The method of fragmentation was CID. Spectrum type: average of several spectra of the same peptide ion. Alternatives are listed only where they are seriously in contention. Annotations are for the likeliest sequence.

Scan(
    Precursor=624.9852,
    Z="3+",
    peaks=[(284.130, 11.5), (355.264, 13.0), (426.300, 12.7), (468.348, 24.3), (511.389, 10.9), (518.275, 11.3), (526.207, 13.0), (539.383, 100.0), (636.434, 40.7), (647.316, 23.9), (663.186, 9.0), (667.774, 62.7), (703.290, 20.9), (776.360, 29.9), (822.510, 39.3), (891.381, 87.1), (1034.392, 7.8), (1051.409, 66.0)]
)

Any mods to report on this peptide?
Yes, it is modified: carbamidomethylation on C8.

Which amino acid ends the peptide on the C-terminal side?
That is lysine (K).

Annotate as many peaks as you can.
518.275 y4, 647.316 y5 +E, 776.360 y6 +E, 891.381 y7 +D, 1051.409 y8 +C(+57.02), 526.207 y8²⁺, 667.774 y10²⁺ +PW, 703.290 y11²⁺ +A, 355.264 b3 +KLI, 468.348 b4 +L, 539.383 b5 +A, 636.434 b6 +P, 822.510 b7 +W, 1034.392 y8-NH3, 511.389 a5, 284.130 internal-PW

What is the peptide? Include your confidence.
{"KLILAPWC(+57.02)DEEEIEK": 0.99}

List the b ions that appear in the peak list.
b3, b4, b5, b6 and b7.

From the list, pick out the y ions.
y4, y5, y6, y7, y8, y10 and y11.

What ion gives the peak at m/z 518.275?
Ion y4 is the peak at m/z 518.275: the last 4 residues (EIEK), charge 1+.

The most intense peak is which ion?
The signal at m/z 539.383 is annotated b5: the first 5 residues (KLILA), charge 1+.